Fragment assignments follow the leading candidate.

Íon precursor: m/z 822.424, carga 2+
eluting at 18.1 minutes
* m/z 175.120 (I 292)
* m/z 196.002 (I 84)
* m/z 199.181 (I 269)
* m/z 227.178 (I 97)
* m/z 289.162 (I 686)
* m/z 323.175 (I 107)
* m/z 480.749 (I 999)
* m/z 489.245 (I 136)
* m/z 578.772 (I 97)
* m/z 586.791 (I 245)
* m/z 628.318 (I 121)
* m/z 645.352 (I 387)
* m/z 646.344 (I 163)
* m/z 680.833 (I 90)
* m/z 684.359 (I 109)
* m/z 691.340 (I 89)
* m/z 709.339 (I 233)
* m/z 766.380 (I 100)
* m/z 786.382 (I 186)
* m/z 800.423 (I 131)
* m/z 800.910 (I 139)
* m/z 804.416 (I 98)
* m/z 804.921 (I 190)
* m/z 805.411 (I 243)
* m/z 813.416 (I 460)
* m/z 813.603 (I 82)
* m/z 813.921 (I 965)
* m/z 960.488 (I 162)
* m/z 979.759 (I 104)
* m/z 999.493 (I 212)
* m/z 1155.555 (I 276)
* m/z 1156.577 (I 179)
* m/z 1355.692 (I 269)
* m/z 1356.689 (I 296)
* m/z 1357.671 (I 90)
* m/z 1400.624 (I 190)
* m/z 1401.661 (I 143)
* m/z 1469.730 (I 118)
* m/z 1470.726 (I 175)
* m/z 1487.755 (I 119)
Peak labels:
175.120  y1
199.181  a2
227.178  b2
289.162  y2
480.749  y8++
489.245  y4
586.791  y10++
628.318  y5-NH3
645.352  y5
680.833  y12++
684.359  b7
709.339  y13++
813.416  parent-H2O++
813.921  parent-NH3++
960.488  y8
999.493  b10
1155.555  y10-NH3
1355.692  b13
1356.689  b13 isotope
1400.624  y13-NH3
1469.730  b14
1470.726  b14 isotope
Proposed sequence: ILGTSPDSIDRAENR
Confidence: 99%
Modified residues: none | Calculated mass: 1642.8275 Da | Bond coverage: 8 of 14 | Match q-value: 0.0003 | Protein match: Carbamoyl phosphate synthase large chain (carB, A0A4P6HKI8) | Location: 665-679 | Order not fixed by the main ion series: T4-S5, P6-D7, S8-D10, A12-E13

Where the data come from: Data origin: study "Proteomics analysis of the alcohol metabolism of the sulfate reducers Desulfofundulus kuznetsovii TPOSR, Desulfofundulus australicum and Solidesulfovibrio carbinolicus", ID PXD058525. Sample details: material: cells; genotype: wild type; treatment: electron donor: methanol; dose: 20 mM; medium: sulfate basal medium with cobalt and vitamin B12; time: mid-exponential phase. The protease here was trypsin. MS instrument: Orbitrap Exploris 480 | fragmentation: HCD.